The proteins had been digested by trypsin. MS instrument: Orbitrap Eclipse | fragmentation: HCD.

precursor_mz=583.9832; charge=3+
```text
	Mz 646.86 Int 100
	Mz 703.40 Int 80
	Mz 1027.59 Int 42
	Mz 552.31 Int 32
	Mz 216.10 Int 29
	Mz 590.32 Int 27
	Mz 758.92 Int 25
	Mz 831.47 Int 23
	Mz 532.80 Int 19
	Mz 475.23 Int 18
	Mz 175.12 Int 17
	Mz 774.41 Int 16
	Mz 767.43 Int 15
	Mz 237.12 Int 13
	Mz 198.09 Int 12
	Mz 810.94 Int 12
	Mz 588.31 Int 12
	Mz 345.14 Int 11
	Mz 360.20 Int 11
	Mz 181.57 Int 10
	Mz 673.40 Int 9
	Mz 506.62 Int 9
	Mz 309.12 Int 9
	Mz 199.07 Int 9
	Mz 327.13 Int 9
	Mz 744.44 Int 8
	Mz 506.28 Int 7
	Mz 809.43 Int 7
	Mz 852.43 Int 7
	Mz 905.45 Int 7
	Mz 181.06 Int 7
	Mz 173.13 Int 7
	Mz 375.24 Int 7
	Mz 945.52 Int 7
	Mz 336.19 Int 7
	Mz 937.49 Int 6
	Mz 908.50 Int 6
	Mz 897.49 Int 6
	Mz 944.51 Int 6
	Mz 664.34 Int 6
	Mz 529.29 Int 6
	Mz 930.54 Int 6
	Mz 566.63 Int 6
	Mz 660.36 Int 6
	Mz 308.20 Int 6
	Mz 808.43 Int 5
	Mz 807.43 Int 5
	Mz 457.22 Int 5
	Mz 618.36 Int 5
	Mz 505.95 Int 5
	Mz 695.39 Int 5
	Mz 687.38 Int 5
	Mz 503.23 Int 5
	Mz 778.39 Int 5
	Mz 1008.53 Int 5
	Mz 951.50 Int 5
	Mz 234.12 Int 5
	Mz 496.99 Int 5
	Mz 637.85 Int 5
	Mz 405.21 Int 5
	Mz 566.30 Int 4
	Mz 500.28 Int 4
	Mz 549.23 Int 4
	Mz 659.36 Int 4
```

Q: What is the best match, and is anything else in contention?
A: [+42.0106]-SSQIIDRPK[+42.0106]HELSR
Confidence: near certain, 99%

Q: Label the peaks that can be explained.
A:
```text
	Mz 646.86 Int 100 y10++
	Mz 703.40 Int 80 y11++
	Mz 1027.59 Int 42 n/a
	Mz 552.31 Int 32 n/a
	Mz 216.10 Int 29 internal-SQ
	Mz 590.32 Int 27 y9++
	Mz 758.92 Int 25 y12-NH3++
	Mz 831.47 Int 23 n/a
	Mz 532.80 Int 19 y8++
	Mz 475.23 Int 18 n/a
	Mz 175.12 Int 17 y1
	Mz 774.41 Int 16 n/a
	Mz 767.43 Int 15 y12++
	Mz 237.12 Int 13 n/a
	Mz 198.09 Int 12 internal-SQ-H2O
	Mz 810.94 Int 12 y13++
	Mz 588.31 Int 12 n/a
	Mz 345.14 Int 11 b3
	Mz 360.20 Int 11 n/a
	Mz 181.57 Int 10 n/a
	Mz 673.40 Int 9 n/a
	Mz 506.62 Int 9 n/a
	Mz 309.12 Int 9 n/a
	Mz 199.07 Int 9 b2-H2O
	Mz 327.13 Int 9 b3-H2O
	Mz 744.44 Int 8 n/a
	Mz 506.28 Int 7 n/a
	Mz 809.43 Int 7 n/a
	Mz 852.43 Int 7 n/a
	Mz 905.45 Int 7 n/a
	Mz 181.06 Int 7 n/a
	Mz 173.13 Int 7 n/a
	Mz 375.24 Int 7 y3
	Mz 945.52 Int 7 n/a
	Mz 336.19 Int 7 n/a
	Mz 937.49 Int 6 n/a
	Mz 908.50 Int 6 y7
	Mz 897.49 Int 6 n/a
	Mz 944.51 Int 6 n/a
	Mz 664.34 Int 6 n/a
	Mz 529.29 Int 6 n/a
	Mz 930.54 Int 6 n/a
	Mz 566.63 Int 6 n/a
	Mz 660.36 Int 6 n/a
	Mz 308.20 Int 6 n/a
	Mz 808.43 Int 5 n/a
	Mz 807.43 Int 5 n/a
	Mz 457.22 Int 5 n/a
	Mz 618.36 Int 5 n/a
	Mz 505.95 Int 5 n/a
	Mz 695.39 Int 5 n/a
	Mz 687.38 Int 5 n/a
	Mz 503.23 Int 5 n/a
	Mz 778.39 Int 5 n/a
	Mz 1008.53 Int 5 n/a
	Mz 951.50 Int 5 n/a
	Mz 234.12 Int 5 n/a
	Mz 496.99 Int 5 n/a
	Mz 637.85 Int 5 y10-H2O++
	Mz 405.21 Int 5 n/a
	Mz 566.30 Int 4 n/a
	Mz 500.28 Int 4 n/a
	Mz 549.23 Int 4 n/a
	Mz 659.36 Int 4 n/a
```